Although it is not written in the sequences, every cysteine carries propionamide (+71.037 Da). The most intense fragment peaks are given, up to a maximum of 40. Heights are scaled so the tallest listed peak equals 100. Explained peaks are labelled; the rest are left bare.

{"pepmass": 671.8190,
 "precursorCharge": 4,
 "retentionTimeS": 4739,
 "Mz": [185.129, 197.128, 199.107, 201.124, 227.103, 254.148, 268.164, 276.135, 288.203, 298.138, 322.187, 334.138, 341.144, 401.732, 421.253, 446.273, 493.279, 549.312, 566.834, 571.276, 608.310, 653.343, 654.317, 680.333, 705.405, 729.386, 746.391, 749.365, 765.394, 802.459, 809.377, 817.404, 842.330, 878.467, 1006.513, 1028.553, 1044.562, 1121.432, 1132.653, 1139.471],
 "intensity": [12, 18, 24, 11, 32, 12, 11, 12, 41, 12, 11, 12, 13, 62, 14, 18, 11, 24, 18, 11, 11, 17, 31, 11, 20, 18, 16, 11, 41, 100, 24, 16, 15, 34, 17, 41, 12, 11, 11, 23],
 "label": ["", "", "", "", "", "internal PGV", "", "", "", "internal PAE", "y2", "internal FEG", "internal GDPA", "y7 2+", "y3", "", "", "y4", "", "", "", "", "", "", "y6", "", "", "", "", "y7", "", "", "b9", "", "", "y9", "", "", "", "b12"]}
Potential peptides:
#1 AGGSSFYGDPAEFEGLAPEPGVQVFR	90%
Mods: none
Precursor mass error: -3.2 ppm
Bond coverage: 8 of 25
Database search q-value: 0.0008
Source protein: Solute carrier family 26 member 1 (SLC26A1, A0A3Q1M3P2)
Protein positions: 660-685
Taxon: Bos taurus

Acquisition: The specimen is from Bos taurus. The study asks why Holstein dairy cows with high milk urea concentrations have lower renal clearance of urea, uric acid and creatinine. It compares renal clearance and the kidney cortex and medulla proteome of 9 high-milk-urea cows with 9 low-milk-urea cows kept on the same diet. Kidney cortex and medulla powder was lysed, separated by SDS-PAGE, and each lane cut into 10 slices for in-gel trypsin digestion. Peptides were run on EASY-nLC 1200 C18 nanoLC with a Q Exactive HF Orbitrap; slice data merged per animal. The sample: strain: German Holstein; material: kidney cortex and medulla; medium: total mixed ration, 15% crude protein. Enzymatic digestion was performed using trypsin. Which instrument? Q Exactive HF.